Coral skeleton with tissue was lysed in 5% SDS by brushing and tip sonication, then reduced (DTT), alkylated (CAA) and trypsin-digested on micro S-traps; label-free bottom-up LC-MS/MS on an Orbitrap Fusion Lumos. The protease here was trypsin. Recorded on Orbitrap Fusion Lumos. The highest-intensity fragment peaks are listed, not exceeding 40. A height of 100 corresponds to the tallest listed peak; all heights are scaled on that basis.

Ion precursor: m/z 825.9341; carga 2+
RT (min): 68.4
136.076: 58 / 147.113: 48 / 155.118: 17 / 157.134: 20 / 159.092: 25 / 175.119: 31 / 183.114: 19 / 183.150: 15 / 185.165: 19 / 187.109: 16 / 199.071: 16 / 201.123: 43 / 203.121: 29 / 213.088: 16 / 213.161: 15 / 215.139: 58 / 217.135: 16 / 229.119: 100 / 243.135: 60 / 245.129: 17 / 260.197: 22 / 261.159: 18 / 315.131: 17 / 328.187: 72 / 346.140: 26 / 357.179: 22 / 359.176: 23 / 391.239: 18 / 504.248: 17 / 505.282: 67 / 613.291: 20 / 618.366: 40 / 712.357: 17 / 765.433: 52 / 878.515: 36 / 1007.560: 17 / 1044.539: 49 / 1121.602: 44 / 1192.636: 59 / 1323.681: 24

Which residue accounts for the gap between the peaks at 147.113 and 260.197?
Gap: 113.084 | Match: leucine or isoleucine (L/I) | Residue mass: 113.084

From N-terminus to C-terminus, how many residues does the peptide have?
Residues: 14.

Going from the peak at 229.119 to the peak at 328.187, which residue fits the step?
A residue mass of 99.068, that of valine (V), matches the observed gap of 99.068.

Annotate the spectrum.
229.119 = b2 | 328.187 = b3 | 505.282 = y4 | 243.135 = int(EL) | 1192.636 = y10 | 215.139 = int(EL-CO) | 765.433 = y6 | 147.113 = y1 | 1121.602 = y9 | 201.123 = a2 | 618.366 = y5 | 878.515 = y7 | 1323.681 = y11 | 359.176 = int(INM) | 357.179 = int(NEL) | 260.197 = y2 | 391.239 = y3 | 261.159 = int(LF) | 504.248 = int(NELF) | 1007.560 = y8 | 315.131 = int(ANE)

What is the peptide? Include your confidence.
* LDVMANELFINMLK - high, 99%

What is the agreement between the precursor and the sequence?
Theoretical m/z 825.9333; mass error +0.9 ppm.

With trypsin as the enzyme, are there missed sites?
Missed cleavages: none.